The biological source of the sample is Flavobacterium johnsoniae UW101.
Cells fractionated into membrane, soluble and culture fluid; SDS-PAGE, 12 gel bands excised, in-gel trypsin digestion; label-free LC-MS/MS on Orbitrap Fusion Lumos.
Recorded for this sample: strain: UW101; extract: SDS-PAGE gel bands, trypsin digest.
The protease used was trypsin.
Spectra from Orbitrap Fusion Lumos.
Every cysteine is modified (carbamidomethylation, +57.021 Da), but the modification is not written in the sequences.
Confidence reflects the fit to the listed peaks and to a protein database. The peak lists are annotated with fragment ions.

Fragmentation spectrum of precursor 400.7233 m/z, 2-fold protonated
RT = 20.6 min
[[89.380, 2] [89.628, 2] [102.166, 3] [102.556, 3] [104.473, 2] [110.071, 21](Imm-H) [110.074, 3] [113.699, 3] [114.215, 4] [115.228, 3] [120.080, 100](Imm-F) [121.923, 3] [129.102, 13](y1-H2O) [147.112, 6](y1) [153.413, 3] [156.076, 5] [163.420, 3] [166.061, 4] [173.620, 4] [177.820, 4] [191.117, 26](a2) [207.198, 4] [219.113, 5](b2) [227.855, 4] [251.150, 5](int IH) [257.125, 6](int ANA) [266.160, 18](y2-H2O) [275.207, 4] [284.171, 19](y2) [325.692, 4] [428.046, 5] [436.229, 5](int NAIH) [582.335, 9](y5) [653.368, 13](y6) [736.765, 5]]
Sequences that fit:
- FANAIHK 90%
Share of listed intensity explained: 76%
Cleavages seen: 4 of 6
Observed mass: 799.432 Da